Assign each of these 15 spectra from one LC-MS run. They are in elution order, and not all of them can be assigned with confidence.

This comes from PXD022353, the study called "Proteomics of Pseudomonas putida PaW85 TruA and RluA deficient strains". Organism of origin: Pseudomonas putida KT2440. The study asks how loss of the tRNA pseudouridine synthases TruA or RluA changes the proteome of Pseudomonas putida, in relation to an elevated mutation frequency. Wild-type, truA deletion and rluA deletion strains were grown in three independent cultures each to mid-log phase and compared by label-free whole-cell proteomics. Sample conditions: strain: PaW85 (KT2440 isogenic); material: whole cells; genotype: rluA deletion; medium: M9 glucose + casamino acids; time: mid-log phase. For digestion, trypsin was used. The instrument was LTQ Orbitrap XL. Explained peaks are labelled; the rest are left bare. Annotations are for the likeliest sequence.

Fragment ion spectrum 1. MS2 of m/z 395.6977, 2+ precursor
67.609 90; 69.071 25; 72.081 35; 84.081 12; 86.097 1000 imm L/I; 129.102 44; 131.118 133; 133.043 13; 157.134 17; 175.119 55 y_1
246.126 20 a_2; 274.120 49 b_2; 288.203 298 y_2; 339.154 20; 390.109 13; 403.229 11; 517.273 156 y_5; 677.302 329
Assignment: SWDGGIR, probability 0.25

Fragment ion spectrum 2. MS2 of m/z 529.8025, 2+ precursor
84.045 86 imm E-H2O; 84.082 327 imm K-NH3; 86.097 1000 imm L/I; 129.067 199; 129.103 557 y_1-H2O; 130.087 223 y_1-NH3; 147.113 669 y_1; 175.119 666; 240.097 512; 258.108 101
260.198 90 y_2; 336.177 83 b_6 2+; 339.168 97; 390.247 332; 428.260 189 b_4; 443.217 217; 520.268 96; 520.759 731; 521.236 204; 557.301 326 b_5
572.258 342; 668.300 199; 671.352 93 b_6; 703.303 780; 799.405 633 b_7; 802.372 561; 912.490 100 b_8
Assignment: RSAIENQLK, probability 0.90
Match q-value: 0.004 | Protein: DUF1090 domain-containing protein (PP_4969, Q88D58) | Position in protein: 36-44
Likely also present: EQVMEHMR, charge 2, m/z 530.24; its peaks: y_1 = 175.12; b_2 = 258.11; y_3 = 443.22; y_4 = 572.26; y_5 = 703.30; y_6 = 802.37

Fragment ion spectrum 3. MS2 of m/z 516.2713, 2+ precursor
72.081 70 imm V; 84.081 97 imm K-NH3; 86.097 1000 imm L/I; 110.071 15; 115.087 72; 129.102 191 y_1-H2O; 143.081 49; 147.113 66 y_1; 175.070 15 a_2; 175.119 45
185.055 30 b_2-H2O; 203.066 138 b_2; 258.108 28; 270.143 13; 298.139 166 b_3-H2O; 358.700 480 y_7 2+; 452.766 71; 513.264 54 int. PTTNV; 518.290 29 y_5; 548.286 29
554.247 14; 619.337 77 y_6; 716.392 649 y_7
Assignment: DSLPTTNVGK, probability 0.90
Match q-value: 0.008 | Protein: Long-chain-fatty-acid--CoA ligase (fadD-I, Q88EB7) | Position in protein: 536-545

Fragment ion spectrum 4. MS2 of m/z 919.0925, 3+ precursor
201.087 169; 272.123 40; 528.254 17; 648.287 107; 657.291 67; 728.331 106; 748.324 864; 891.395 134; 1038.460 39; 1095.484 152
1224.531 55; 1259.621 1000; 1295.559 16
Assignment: not identified

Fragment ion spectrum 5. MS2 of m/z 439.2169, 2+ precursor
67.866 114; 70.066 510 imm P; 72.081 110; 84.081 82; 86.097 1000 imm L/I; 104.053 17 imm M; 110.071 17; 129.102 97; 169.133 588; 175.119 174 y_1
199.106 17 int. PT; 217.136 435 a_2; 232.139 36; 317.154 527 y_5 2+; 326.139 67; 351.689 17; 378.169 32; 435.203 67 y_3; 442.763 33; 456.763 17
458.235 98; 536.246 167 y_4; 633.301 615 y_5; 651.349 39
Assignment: LMPTMER, probability 0.75

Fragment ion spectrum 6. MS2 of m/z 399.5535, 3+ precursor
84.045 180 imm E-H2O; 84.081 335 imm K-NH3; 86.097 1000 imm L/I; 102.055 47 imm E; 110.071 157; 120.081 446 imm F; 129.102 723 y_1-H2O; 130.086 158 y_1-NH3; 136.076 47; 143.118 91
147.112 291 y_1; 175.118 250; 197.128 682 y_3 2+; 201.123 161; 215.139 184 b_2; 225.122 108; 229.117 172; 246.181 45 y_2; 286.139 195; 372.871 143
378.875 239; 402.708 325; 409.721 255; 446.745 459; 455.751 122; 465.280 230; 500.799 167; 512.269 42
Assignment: TLEIFEAFVK, probability 0.35

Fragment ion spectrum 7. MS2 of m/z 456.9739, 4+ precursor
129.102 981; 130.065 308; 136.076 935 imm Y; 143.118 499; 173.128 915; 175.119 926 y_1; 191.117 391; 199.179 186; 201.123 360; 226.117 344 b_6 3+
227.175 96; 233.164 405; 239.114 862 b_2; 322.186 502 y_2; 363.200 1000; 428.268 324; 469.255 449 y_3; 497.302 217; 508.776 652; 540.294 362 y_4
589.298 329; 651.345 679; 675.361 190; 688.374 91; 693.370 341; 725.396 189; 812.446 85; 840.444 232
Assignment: THPDKPVMSYEAFFR, probability 0.90
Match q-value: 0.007 | Protein: YbdD/YjiX family protein (PP_4640, Q88E28) | Position in protein: 35-49

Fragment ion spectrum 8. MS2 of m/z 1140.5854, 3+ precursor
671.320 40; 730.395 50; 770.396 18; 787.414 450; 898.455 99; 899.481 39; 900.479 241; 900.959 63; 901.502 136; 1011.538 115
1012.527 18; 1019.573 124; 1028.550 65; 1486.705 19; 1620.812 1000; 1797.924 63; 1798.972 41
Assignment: unidentified

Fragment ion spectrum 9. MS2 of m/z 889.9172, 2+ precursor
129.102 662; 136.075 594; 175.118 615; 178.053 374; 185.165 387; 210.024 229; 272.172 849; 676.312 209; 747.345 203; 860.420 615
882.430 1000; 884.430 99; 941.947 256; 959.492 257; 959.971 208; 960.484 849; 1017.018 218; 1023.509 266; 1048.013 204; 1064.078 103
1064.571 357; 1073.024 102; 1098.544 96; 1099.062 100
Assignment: unknown

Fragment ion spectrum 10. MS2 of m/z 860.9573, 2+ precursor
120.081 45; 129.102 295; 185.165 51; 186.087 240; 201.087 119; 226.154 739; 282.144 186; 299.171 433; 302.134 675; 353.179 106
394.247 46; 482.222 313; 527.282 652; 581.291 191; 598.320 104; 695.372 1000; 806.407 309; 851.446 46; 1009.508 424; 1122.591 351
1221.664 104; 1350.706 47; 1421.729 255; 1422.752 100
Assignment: no peptide assigned

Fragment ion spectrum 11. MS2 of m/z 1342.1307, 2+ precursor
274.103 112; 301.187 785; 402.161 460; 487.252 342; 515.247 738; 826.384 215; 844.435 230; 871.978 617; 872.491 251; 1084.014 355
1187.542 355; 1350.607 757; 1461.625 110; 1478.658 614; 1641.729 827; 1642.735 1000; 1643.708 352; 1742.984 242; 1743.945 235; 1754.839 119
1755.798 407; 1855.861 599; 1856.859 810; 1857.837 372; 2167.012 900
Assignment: unidentified

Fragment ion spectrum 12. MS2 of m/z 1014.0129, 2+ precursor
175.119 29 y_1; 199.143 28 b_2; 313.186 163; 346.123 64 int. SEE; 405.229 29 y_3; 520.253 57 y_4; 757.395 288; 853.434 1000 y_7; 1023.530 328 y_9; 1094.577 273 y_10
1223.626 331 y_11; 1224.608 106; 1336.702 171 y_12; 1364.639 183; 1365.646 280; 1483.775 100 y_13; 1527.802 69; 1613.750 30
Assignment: VVSEEFLEAGIPHVDMVR, probability 0.75; or IVSDEFLEAGIPHVDMVR, probability 0.20

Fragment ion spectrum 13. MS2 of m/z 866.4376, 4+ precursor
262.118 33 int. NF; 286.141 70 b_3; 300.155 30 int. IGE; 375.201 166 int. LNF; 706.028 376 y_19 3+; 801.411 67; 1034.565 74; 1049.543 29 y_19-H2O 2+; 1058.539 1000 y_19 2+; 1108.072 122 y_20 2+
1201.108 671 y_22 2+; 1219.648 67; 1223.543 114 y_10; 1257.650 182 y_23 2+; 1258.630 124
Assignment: VGESAMLNFIGEVPAVDKVVAIGDC(+57.02)HLHHYGK, probability 0.60

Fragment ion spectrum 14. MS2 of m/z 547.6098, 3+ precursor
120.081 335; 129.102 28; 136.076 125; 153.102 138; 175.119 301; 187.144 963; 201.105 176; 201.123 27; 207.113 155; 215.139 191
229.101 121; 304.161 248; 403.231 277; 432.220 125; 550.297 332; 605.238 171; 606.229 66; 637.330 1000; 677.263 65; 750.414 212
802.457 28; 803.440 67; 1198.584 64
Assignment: no confident match

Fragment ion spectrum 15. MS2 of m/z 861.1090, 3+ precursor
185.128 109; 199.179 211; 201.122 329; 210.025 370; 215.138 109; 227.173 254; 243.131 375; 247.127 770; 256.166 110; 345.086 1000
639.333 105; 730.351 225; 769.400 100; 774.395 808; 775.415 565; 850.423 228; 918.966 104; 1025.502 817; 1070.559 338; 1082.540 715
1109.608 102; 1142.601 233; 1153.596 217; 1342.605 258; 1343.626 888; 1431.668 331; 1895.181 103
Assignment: no confident match